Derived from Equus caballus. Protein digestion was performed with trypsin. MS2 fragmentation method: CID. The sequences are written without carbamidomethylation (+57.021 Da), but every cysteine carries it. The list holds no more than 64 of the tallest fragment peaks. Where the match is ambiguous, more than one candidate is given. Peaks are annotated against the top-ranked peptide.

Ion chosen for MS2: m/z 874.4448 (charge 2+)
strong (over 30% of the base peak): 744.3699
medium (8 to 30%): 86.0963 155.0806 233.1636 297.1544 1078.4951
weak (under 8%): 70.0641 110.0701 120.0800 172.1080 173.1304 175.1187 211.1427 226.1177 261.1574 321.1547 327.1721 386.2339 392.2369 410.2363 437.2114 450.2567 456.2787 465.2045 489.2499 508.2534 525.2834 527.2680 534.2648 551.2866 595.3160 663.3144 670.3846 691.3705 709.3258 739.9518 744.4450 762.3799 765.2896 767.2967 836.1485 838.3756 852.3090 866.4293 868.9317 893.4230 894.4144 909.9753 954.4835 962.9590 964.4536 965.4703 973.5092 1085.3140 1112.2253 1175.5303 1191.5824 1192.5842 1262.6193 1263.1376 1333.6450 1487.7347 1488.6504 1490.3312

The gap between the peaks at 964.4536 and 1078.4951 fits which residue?
Gap 114.0415: asparagine (N), residue mass 114.0429.

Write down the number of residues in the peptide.
Its length is 16 residues.

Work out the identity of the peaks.
imm. P 70.0641, imm. L/I 86.0963, imm. F 120.0800, internal-PG 155.0806, y1 175.1187, internal-IP 211.1427, internal-PGA 226.1177, a2 233.1636, b2 261.1574, internal-PGAA 297.1544, internal-PGAAL 410.2363, y4 534.2648, y5 663.3144, b7 670.3846, y14 2+ 744.3699, y6 762.3799, y7 893.4230, y8 964.4536, y9 1078.4951, y10 1191.5824, y11 1262.6193, y12 1333.6450, y14 1487.7347

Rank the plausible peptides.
{"FIPGAALNAMVEMLDR": "99%"}

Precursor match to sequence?
The calculated value is m/z 874.4471, and the resulting error is -2.7 ppm.